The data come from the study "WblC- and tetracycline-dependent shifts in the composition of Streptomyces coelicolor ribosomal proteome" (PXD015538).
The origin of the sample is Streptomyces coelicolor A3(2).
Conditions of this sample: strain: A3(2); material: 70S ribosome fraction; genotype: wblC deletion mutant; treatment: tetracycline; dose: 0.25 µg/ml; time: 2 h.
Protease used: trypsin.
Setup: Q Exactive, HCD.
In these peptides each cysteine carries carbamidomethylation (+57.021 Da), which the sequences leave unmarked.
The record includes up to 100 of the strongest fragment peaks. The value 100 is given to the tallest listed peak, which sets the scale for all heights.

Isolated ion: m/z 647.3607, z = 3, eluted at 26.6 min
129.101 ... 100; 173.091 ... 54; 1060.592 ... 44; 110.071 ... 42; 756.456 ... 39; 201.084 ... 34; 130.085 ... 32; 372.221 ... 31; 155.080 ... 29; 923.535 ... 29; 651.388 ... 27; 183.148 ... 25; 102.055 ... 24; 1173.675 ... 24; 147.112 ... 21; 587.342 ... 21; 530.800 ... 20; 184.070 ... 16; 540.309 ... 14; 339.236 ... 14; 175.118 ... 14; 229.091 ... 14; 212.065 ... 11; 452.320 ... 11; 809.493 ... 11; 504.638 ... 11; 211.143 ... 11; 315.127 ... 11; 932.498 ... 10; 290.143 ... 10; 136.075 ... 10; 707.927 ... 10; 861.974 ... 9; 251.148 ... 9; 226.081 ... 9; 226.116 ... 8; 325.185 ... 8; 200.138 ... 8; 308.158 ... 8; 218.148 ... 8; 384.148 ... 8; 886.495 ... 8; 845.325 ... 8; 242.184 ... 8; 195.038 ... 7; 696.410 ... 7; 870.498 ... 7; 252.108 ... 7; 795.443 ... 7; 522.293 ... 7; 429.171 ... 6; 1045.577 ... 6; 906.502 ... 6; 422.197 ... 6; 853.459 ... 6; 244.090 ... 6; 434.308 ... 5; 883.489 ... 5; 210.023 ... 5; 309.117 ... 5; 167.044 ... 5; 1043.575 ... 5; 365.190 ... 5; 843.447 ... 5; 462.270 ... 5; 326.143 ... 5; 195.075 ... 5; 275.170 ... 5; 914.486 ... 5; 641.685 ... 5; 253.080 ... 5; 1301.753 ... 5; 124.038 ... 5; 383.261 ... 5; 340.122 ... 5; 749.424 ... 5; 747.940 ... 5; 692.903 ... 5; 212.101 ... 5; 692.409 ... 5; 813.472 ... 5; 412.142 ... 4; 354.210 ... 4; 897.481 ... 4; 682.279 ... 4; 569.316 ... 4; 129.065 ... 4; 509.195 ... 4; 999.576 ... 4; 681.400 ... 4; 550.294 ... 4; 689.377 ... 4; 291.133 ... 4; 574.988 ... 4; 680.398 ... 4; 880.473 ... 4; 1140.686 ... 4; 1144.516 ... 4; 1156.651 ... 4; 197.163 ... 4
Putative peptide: AENNPLKIHNLRPAPGAK - 99%
Modified residues: none | Elemental formula: C85H142N28O24 | Calculated mass: 1939.0752 Da | Error: -7.7 ppm | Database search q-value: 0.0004 | Observed mass: 1939.060 Da | Order not fixed by the main ion series: A1-E2, P13-A14
Labelled peaks: imm(E) = 102.055, imm(H) = 110.071, GA internal = 129.065, y(1)-H2O = 129.101, y(1)-NH3 = 130.085, y(1) = 147.112, PG internal = 155.080, a(2) = 173.091, PL-CO internal = 183.148, y(2)-H2O = 200.138, b(2) = 201.084, PL internal = 211.143, NP internal = 212.101, y(2) = 218.148, EN-H2O internal = 226.081, APG internal = 226.116, NN internal = 229.091, LK internal = 242.184, EN internal = 244.090, IH internal = 251.148, HN internal = 252.108, y(3) = 275.170, b(3) = 315.127, NPL internal = 325.185, NNP internal = 326.143, PLK internal = 339.236, y(4)-H2O = 354.210, IHN internal = 365.190, y(4) = 372.221, b(4)-NH3 = 412.142, b(4) = 429.171, PLKI internal = 452.320, y(9)^2 = 462.270, b(5)-NH3 = 509.195, y(10)^2 = 530.800, y(6) = 540.309, y(11)^2 = 587.342, prec-NH3^3 = 641.685, y(12)^2 = 651.388, y(7) = 696.410, y(13)^2 = 707.927, y(14)-NH3^2 = 747.940, y(14)^2 = 756.456, y(8) = 809.493, y(15)^2 = 813.472, b(16)-NH3^2 = 853.459, b(16)^2 = 861.974, y(16)^2 = 870.498, b(8) = 880.473, b(17)^2 = 897.481, y(9)-NH3 = 906.502, y(9) = 923.535, y(10)-NH3 = 1043.575, y(10) = 1060.592, y(11)-NH3 = 1156.651, y(11) = 1173.675